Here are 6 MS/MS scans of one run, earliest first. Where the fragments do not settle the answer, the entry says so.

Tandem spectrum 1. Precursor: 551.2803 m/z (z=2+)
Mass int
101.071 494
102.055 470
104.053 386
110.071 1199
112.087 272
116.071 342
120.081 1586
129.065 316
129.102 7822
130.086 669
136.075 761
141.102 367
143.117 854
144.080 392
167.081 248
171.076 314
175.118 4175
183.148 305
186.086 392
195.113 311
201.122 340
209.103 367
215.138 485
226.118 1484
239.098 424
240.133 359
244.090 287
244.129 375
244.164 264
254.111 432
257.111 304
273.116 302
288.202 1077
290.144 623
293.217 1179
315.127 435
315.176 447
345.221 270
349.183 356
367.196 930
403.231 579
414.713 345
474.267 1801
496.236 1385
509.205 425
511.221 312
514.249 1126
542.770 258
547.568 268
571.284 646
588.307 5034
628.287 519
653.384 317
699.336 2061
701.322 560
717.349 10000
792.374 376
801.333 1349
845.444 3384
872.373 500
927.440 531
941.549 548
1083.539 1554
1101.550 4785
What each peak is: y1 +R 175.118; y2 +D 290.144; y3 +L 403.231; y4 +A 474.267; y5 +N 588.307; y6 +E 717.349; y7 +K 845.444; b2 +[Formyl]-LD 257.111; b4 +KE 514.249; b5 +N 628.287; b6 +A 699.336; b8 +LD 927.440; y2-NH3 273.116; y5-NH3 571.284; y7-NH3^2 414.713; b3-H2O 367.196; b4-H2O 496.236; precursor-NH3^2 542.770; precursor 1101.550; internal NA 186.086; internal EN 244.090; internal DK 244.129; internal ENA 315.127; E immonium 102.055; R-NH3 immonium 112.087
Assignment: [Formyl]-LDKENALDR
Conf.: likely
Lower-ranked matches: [Formyl]-LDKENAIDR, unlikely
The sequence fits with Ile and with Leu.

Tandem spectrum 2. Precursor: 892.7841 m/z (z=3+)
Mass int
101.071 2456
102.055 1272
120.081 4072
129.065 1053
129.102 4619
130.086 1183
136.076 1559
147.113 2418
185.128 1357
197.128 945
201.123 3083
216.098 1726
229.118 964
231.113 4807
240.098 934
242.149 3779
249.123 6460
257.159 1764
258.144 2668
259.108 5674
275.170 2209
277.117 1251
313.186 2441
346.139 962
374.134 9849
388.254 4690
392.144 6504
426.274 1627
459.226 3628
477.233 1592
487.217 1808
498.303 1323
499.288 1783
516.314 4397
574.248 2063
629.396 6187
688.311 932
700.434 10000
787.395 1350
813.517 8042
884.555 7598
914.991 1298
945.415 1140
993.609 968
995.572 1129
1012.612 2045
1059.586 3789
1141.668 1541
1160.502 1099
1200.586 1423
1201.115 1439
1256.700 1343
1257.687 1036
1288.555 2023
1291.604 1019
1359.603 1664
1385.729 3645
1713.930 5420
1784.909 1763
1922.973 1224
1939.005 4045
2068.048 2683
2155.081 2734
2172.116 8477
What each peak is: y1 +K 147.113; y2 +Q 275.170; y3 +L 388.254; y4 +Q 516.314; y5 +L 629.396; y6 +A 700.434; y7 +L 813.517; y8 +A 884.555; y9 +Q 1012.612; y10 +E 1141.668; y12 +ED 1385.729; y15 +SKI 1713.930; y16^2 +N[Deamidated] 914.991; y19 +SQQ 2172.116; b2 +EF 277.117; b3 +D 392.144; b11 1291.604; y1-H2O 129.102; y1-NH3 130.086; y2-H2O 257.159; y2-NH3 258.144; y4-NH3 499.288; y9-NH3 995.572; y9-NH3^2 498.303; y17-H2O 1939.005; y18-NH3 2068.048; y19-NH3 2155.081; b2-H2O 259.108; b3-H2O 374.134; b4-H2O 487.217; b5-H2O 574.248; a1 102.055; a2 249.123; internal AL 185.128; internal IS 201.123; internal SQ 216.098; internal DI 229.118; internal LQ 242.149; internal QAL 313.186; Q immonium 101.071; F immonium 120.081
Assignment: EFDISQQN[Deamidated]SKIEDEQALALQLQK
Conf.: probable
Lower-ranked matches: none close
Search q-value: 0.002; Source protein: Myosin-6 (Myh6, Q02566); Order taken from the database: E1-F2, S5-Q7, S9-I11, E12-D13

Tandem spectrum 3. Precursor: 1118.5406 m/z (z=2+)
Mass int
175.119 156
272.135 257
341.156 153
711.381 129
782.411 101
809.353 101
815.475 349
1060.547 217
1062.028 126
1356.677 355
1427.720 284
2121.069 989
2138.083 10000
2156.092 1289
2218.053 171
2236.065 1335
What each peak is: y1 +R 175.119; y6 815.475; y11 1356.677; y12 +A 1427.720; b2 +RD 272.135; b6 809.353; b3-H3PO4 341.156; b6-H3PO4 711.381; b7-H3PO4 782.411; precursor 2236.065
Assignment: RDS[Phospho]KLEAPAEEDVWEILR
Conf.: probable
Lower-ranked matches: none close
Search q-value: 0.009; Source protein: Myosin-binding protein C, cardiac-type (Mybpc3, O70468); Order taken from the database: R1-D2, S3-E6, P8-D12, V13-L17

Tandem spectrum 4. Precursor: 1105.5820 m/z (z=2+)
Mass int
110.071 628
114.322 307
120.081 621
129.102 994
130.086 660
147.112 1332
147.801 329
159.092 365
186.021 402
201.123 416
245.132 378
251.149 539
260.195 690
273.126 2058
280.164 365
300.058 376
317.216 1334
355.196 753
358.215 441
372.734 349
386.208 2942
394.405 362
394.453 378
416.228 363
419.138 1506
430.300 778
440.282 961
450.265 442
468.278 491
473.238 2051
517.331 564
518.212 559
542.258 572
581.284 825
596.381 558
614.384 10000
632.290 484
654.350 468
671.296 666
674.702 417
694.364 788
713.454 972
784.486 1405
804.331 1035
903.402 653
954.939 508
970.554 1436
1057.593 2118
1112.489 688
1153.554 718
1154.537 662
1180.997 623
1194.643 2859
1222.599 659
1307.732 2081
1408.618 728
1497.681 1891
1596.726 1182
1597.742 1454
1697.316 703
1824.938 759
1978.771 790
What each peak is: y1 +K 147.112; y2 +L 260.195; y3 +G 317.216; y4 +L 430.300; y5 +S 517.331; y6 +P 614.384; y7 +V 713.454; y8 +A 784.486; y9 +W 970.554; y10 +S 1057.593; y11 +H 1194.643; y12 +L 1307.732; y17 1824.938; b2 +[Formyl]-ML 273.126; b3 +I 386.208; b4 +S 473.238; b7 +SED 804.331; b8 +V 903.402; b10 +LH 1153.554; b13 +SWA 1497.681; y1-H2O 129.102; y1-NH3 130.086; y6-H2O 596.381; b5-H2O 542.258; b6-H2O 671.296; a2 245.132; a3 358.215; internal IS 201.123; internal LH 251.149; internal AVPS 355.196; internal SSED 419.138; internal PSLGL 468.278; H immonium 110.071; W immonium 159.092
Assignment: [Formyl]-MLISSEDVLHSWAVPSLGLK
Conf.: probable
Lower-ranked matches: none close
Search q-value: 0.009; Order taken from the database: M1-L2, S5-D7

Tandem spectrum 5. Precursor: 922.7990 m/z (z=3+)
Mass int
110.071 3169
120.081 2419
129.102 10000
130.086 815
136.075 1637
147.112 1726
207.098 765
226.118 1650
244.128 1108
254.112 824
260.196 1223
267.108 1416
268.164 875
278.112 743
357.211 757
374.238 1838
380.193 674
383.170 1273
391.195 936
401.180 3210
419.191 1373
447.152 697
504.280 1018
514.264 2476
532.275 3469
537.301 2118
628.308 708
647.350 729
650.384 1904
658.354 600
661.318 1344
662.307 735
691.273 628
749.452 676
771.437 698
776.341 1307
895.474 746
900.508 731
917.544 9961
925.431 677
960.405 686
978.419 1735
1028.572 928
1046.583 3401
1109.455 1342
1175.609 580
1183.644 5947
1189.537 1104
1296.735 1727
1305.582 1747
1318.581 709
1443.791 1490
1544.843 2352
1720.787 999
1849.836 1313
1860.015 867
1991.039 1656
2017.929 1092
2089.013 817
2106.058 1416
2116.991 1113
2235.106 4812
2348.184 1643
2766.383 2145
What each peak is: y1 +K 147.112; y2 +L 260.196; y3 +N 374.238; y4 +Y 537.301; y5 +L 650.384; y6 +V 749.452; y8 +PA 917.544; y9 +E 1046.583; y10 +H 1183.644; y11 +L 1296.735; y12 +F 1443.791; y13 +T 1544.843; y16 +AML 1860.015; y17 +M 1991.039; y18 +D 2106.058; y19 +E 2235.106; y20 +I 2348.184; b3 +[Formyl]-FDK 419.191; b4 +I 532.275; b5 +E 661.318; b6 +D 776.341; b8 +MA 978.419; b9 +M 1109.455; b11^2 +LT 662.307; b14 +FLH 1720.787; b15 +E 1849.836; b15^2 925.431; b17 +PA 2017.929; b18 +V 2116.991; y1-H2O 129.102; y1-NH3 130.086; y3-NH3 357.211; y8-NH3 900.508; y9-H2O 1028.572; b3-H2O 401.180; b4-H2O 514.264; b8-H2O 960.405; b11-H2O 1305.582; a3 391.195; a4 504.280; a18 2089.013; precursor 2766.383; internal DK 244.128; internal HE 267.108; internal PAV 268.164; internal YN 278.112; internal LHE 380.193; internal EDMA 447.152; internal PAVLYN 658.354; H immonium 110.071; F immonium 120.081; Y immonium 136.075
Assignment: [Formyl]-FDKIEDMAMLTFLHEPAVLYNLK
Conf.: probable
Lower-ranked matches: none close
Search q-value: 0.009; Order taken from the database: F1-K3, P16-A17

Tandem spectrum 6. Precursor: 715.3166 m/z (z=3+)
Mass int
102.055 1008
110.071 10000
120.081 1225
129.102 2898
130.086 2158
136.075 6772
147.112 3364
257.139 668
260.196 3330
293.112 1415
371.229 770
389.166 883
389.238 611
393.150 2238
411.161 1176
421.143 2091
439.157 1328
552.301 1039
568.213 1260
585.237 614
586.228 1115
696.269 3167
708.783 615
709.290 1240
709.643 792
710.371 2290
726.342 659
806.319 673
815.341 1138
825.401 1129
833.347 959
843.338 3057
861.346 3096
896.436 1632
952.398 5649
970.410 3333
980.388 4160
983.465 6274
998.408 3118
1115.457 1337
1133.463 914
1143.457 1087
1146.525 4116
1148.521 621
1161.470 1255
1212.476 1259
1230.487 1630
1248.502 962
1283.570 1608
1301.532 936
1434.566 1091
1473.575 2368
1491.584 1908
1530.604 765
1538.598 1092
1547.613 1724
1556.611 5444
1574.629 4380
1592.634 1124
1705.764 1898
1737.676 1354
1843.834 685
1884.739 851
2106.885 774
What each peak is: y1 +K 147.112; y2 +L 260.196; y3 +E 389.238; y4 +Y 552.301; y6 +GT 710.371; y7 +D 825.401; y8 +A 896.436; y9 +S 983.465; y10 +Y 1146.525; b4 439.157; b5 +F 586.228; b7 +QF 861.346; b8 +H 998.408; b9 +Y 1161.470; b10 +S 1248.502; b12 +AD 1434.566; b13 +G 1491.584; b14 +T 1592.634; b16 +YE 1884.739; y1-H2O 129.102; y1-NH3 130.086; y3-H2O 371.229; b4-H2O 421.143; b5-H2O 568.213; b6-H2O 696.269; b7-H2O 843.338; b9-H2O 1143.457; b10-H2O 1230.487; b11-H2O 1301.532; b12-H2O^2 708.783; b13-H2O 1473.575; b14-H2O 1574.629; b15-H2O 1737.676; a1 102.055; a4 411.161; a8 970.410; precursor-NH3^3 709.643; internal YE 293.112; H immonium 110.071; F immonium 120.081; Y immonium 136.075
Assignment: EN[Deamidated]GHFQFHYSADGTYELK
Conf.: probable
Lower-ranked matches: none close
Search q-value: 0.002; Source protein: Titin (Ttn, A2ASS6); Order taken from the database: E1-H4, Q6-F7

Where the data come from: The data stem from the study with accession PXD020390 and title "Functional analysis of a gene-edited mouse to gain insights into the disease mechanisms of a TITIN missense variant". The sample was taken from Mus musculus. The sample: material: heart. The protease used was trypsin. What were the spectra measured on? Q Exactive.